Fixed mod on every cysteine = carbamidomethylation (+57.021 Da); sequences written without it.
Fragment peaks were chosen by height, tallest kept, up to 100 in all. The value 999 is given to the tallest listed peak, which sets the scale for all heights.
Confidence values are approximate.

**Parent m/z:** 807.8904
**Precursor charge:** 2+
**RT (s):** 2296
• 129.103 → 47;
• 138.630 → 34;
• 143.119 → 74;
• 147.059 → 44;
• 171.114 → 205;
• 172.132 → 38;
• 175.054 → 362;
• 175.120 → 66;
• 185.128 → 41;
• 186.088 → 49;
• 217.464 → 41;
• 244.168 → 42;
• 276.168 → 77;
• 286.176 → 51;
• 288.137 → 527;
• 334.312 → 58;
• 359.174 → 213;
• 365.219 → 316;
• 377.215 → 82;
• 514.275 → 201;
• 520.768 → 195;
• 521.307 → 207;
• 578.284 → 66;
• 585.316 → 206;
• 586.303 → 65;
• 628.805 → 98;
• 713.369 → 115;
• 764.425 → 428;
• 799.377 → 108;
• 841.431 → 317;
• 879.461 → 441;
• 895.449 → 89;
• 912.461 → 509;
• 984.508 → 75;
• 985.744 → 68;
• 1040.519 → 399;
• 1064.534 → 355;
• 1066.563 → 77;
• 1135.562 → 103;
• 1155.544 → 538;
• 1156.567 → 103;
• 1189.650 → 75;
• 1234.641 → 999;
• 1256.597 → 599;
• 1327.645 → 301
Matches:
- [+43.0058]-MLATDGAAQQAHTTR, high, 99%
Chemical formula: C64H107N23O24S
Calculated mass: 1613.7580 Da
Precursor error: +5.1 ppm
Explained intensity: 57%
Cleavages seen: 13 of 14
Protein's organism: Homo sapiens
Observed mass: 1613.766 Da
Interpreted peaks:
175.12,y1
276.17,y2
377.22,y3
514.28,y4
585.32,y5
713.37,y6
841.43,y7
912.46,y8
1040.52,y10
520.77,y10(2+)
1155.54,y11
578.28,y11(2+)
1256.60,y12
628.81,y12(2+)
1327.65,y13
175.05,b1
288.14,b2
359.17,b3
895.45,y8-NH3
147.06,a1
799.38,p-NH3(2+)
185.13,internal LA
286.18,internal LAT

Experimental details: Taxonomy: Homo sapiens. Experimental condition: strain: U2OS; treatment: untreated; time: 0 h; extract: His10-SUMO-2 conjugate purification (denaturing). Protease: trypsin. Precursors were fragmented using HCD.